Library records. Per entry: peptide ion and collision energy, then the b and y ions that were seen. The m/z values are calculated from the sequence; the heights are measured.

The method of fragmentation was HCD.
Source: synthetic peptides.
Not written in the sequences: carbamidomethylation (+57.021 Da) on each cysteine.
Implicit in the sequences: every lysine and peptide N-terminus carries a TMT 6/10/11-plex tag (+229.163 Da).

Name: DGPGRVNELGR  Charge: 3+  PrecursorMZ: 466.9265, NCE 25
527.791[1000] = y10++
345.197[300] = b1+
612.830[190] = b10++
584.320[120] = b9++
356.701[110] = b5++
588.310[100] = y5+
687.378[80] = y6+
175.119[70] = y1+
402.219[60] = b2+
232.140[30] = y2+
463.256[30] = b7++
474.267[30] = y4+
499.271[30] = b3+
556.293[30] = b4+
344.193[20] = y6++
294.659[10] = y5++

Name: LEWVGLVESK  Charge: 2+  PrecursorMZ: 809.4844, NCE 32
861.524[1000] = y6+
472.297[889] = b2+
658.376[667] = b3+
757.445[611] = b4+
463.308[500] = y2+
343.254[444] = b1+
960.593[444] = y7+
592.350[389] = y3+
1146.672[389] = y8+
691.419[333] = y4+
927.550[333] = b6+
1275.715[333] = y9+
814.466[278] = b5+
376.276[222] = y1+
1026.619[222] = b7+
1155.661[222] = b8+
804.503[111] = y5+
1242.693[56] = b9+

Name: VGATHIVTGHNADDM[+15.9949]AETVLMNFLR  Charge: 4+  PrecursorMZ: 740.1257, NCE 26
793.439[1000] = y6+
655.649[810] = b17+++
588.956[798] = b15+++
680.355[762] = y5+
993.555[607] = y8+
689.332[571] = b18+++
612.635[500] = b16+++
892.507[381] = y7+
549.314[310] = y4+
918.449[310] = b16++
982.970[298] = b17++
684.316[286] = y18+++
539.944[262] = b14+++
348.206[238] = b5++
404.748[238] = b6++
882.930[214] = b15++
809.413[190] = b14++
808.488[167] = b6+
694.386[155] = b12++
175.119[131] = y1+
454.282[119] = b7++
1075.504[119] = y19++
1122.598[107] = y9+
1025.970[95] = y18++
288.203[83] = y2+
751.899[83] = b13++
1083.028[83] = b19++
504.806[71] = b8++
658.867[71] = b11++
397.223[60] = y6++

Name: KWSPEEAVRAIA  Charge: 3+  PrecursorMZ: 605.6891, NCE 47
608.342[1000] = b6++
430.773[740] = b3++
543.821[720] = b5++
294.218[670] = b1++
643.861[400] = b7++
600.383[350] = y6+
387.257[320] = b2++
587.428[300] = b1+
955.521[300] = y9+
729.425[290] = y7+
529.346[200] = y5+
203.139[130] = y2+
1042.553[130] = y10+
858.468[110] = y8+
1228.632[110] = y11+
693.395[90] = b8++
860.539[80] = b3+
773.507[50] = b2+
479.300[40] = b4++
1215.677[30] = b6+
478.264[20] = y9++
274.176[10] = y3+

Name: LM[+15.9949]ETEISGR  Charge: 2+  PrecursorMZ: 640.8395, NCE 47
175.119[1000] = y1+
432.257[810] = y4+
343.254[720] = b1+
662.347[510] = y6+
561.299[500] = y5+
232.140[350] = y2+
319.172[320] = y3+
791.389[280] = y7+
849.423[150] = b5+
490.290[110] = b2+
619.332[100] = b3+
720.380[70] = b4+
281.153[50] = y5++

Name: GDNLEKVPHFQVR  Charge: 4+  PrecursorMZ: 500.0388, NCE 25
558.327[1000] = b6++
607.861[1000] = b7++
783.426[800] = y6+
392.217[600] = y6++
483.614[400] = b9+++
516.262[400] = b3+
549.314[400] = y4+
686.373[200] = y5+

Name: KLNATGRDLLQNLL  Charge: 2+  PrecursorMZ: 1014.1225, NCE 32
892.033[1000] = b12++
948.575[760] = b13++
657.898[740] = b8++
587.428[410] = b1+
835.012[410] = b11++
770.982[220] = b10++
1440.817[150] = y13+
714.440[140] = b9++
814.555[130] = b3+
600.385[110] = b7++
1327.733[110] = y12+
700.512[90] = b2+
1213.690[80] = y11+
1142.653[70] = y10+
885.592[60] = b4+
1314.789[60] = b8+
487.287[50] = y4+
984.584[50] = y8+
986.640[50] = b5+
1041.605[50] = y9+
713.456[30] = y6+
245.186[20] = y2+
359.229[20] = y3+

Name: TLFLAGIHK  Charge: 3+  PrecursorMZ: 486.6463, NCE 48
376.276[1000] = y1+
444.302[1000] = b2+
591.370[1000] = b3+
331.218[610] = b1+
257.171[470] = y2++
513.335[410] = y2+
704.454[350] = b4+
775.492[130] = b5+
832.513[100] = b6+
683.440[40] = y4+
754.477[30] = y5+
626.419[20] = y3+

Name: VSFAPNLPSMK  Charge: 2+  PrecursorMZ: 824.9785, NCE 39
691.401[1000] = y4+
634.376[610] = b4+
563.339[570] = b3+
416.271[490] = b2+
329.239[420] = b1+
376.276[360] = y1+
1015.581[330] = y7+
845.472[220] = b6+
507.316[140] = y2+
804.485[130] = y5+
958.556[130] = b7+
594.348[70] = y3+
1086.618[60] = y8+
918.528[40] = y6+
1320.718[40] = y10+
731.429[20] = b5+
1142.641[10] = b9+
1233.686[10] = y9+

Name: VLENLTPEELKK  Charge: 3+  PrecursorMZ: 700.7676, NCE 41
685.408[1000] = b4+
329.239[960] = b1+
601.381[630] = y6++
571.365[620] = b3+
442.323[510] = b2+
376.276[460] = y1+
1201.756[450] = y6+
798.492[370] = b5+
899.540[260] = b6+
488.334[180] = y4++
733.534[180] = y2+
423.812[170] = y3++
651.905[150] = y7++
846.618[110] = y3+
975.660[80] = y4+
1302.803[80] = y7+
367.270[50] = y2++
708.447[50] = y8++
886.532[50] = y11++
1104.703[50] = y5+
765.469[40] = y9++
1254.678[40] = b9+
552.855[30] = y5++
829.990[30] = y10++
1125.635[30] = b8+
863.014[20] = b11++
1367.762[20] = b10+
1415.887[20] = y8+
1529.930[10] = y9+